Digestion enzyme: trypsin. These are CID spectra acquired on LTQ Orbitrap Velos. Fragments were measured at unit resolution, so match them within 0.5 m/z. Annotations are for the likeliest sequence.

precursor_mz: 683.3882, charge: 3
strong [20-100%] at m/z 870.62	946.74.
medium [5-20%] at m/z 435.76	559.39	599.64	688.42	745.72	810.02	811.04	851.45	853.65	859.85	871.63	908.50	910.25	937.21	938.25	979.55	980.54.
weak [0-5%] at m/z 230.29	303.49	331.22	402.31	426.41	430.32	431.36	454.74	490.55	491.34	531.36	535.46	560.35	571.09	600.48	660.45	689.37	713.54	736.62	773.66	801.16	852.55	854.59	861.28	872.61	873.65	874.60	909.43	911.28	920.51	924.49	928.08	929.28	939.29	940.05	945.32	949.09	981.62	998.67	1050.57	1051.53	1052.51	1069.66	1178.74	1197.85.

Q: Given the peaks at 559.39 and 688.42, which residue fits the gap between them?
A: That is a gap of 129.03, so it matches glutamate (E) (residue mass 129.04).

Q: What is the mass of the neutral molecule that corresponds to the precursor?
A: By the relation M = (m/z − 1.00728) × 3, M is 2047.143 Da.

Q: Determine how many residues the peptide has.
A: A total of 15 residues.

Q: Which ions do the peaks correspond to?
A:
660.45: y4
773.66: y5
870.62: y6
998.67: y7
1069.66: y8
535.46: y8^2+
571.09: y9^2+
1197.85: y10
599.64: y10^2+
745.72: y12^2+
810.02: y13^2+
859.85: y14^2+
331.22: b1
430.32: b2
559.39: b3
688.42: b4
851.45: b5
908.50: b6
979.55: b7
1050.57: b8
1178.74: b9
873.65: b12^2+
853.65: y6-17
402.31: a2
531.36: a3
560.35: b3 isotope
689.37: b4 isotope
854.59: y6-17 isotope
871.63: y6 isotope
909.43: b6 isotope
1051.53: b8 isotope

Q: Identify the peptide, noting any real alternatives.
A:
- (+229.16)-TVEEYGAAQPLK(+229.16)GAR | 0.99

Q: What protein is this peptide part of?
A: Adenosylhomocysteinase (PCAL00307_LOCUS10889, A0A7S3ZVV0), residues 34 to 48 (not unique: other genes encoding it, 1).